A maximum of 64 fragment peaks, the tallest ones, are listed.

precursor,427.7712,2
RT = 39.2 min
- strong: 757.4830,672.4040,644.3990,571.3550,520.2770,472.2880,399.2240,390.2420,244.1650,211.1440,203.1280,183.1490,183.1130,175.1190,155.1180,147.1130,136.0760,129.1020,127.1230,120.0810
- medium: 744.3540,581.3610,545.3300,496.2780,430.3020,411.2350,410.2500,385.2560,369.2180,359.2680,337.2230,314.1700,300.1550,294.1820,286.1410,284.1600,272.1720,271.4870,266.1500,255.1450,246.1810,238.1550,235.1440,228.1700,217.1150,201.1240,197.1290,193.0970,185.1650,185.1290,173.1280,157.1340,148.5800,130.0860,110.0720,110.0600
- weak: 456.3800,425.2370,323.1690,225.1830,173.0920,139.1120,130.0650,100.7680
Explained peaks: 129.10 is y1-H2O; 130.09 is y1-NH3; 147.11 is y1; 183.15 is a2; 211.14 is b2; 228.17 is y2-H2O; 246.18 is y2; 286.14 is int(VDA); 300.16 is int(DAL); 359.27 is y3; 399.22 is int(LVDA); 425.24 is b4; 430.30 is y4; 496.28 is b5; 545.33 is y5; 644.40 is y6; 757.48 is y7
Matches:
#1 PLVDALVK	0.99
Modifications: none | Calculated monoisotopic mass: 853.5273 Da | Matched intensity: 35% | Bond coverage: 7 of 7 | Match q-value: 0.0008 | From protein: Medium/long-chain-fatty-acid--CoA/3-oxocholest-4-en-26-oate--CoA ligase (fadD19, P9WQ51) | Taxon: Mycobacterium tuberculosis

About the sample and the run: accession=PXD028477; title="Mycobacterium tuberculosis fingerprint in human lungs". The study covers Homo sapiens and Mycobacterium tuberculosis H37Rv. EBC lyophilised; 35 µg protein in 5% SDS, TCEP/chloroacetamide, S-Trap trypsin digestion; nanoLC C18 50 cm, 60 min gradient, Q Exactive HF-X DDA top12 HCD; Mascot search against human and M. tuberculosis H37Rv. Recorded for this sample: material: exhaled breath condensate; extract: total protein, trypsin digest. Enzyme used for proteolysis: trypsin. Measured on Q Exactive HF-X.